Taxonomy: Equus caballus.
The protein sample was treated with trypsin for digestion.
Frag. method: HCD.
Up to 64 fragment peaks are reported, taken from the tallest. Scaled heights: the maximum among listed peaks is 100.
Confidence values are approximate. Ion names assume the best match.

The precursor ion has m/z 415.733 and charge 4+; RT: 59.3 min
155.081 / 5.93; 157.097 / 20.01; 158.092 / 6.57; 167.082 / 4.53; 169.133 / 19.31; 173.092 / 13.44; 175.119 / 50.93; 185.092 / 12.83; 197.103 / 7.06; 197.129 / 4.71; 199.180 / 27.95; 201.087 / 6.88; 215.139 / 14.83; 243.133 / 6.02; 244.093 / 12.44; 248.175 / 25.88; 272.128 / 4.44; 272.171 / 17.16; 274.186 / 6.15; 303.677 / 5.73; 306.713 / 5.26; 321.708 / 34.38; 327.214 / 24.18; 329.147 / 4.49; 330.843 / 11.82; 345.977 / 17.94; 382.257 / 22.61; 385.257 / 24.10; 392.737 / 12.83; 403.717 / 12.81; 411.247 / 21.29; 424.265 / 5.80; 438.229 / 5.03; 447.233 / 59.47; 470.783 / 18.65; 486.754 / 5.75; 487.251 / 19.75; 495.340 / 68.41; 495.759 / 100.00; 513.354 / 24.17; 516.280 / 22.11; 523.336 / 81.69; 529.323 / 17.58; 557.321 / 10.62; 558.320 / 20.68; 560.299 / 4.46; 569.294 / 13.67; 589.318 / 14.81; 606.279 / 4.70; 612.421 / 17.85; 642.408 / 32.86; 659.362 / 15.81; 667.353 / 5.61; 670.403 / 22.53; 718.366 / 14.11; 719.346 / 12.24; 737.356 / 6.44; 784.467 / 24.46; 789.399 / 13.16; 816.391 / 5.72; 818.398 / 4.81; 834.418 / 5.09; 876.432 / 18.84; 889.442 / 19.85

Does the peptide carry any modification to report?
No, none to report.

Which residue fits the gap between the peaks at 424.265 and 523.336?
The residue matching the gap of 99.071 is valine (V), residue mass 99.068.

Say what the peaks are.
175.119 -> y1 +R; 303.677 -> y4++ +QFR; 403.717 -> y6++ +AE; 447.233 -> y7++ +S; 495.759 -> y8++ +P; 330.843 -> y8+++; 569.294 -> y9++ +F; 667.353 -> y11++ +PV; 516.280 -> y13+++ +GR; 327.214 -> b3 +LGR; 424.265 -> b4 +P; 523.336 -> b5 +V; 670.403 -> b6 +F; 158.092 -> y1-NH3; 589.318 -> y4-NH3; 718.366 -> y5-NH3; 789.399 -> y6-NH3; 876.432 -> y7-NH3; 438.229 -> y7-H2O++; 486.754 -> y8-H2O++; 487.251 -> y8-NH3++; 495.340 -> a5; 642.408 -> a6; 157.097 -> internal-PS-CO; 167.082 -> internal-PS-H2O; 169.133 -> internal-PV-CO; 173.092 -> internal-AE-CO; 185.092 -> internal-PS; 197.129 -> internal-PV; 201.087 -> internal-AE; 329.147 -> internal-AEQ

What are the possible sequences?
LGRPVFPSAEQFRR, 0.99
Probably co-isolated: YKNEALGVGDVKLPR (4+, m/z 415.49): 272.171 -> y2; 385.257 -> y3; 513.354 -> y4; 612.421 -> y5; 784.467 -> y7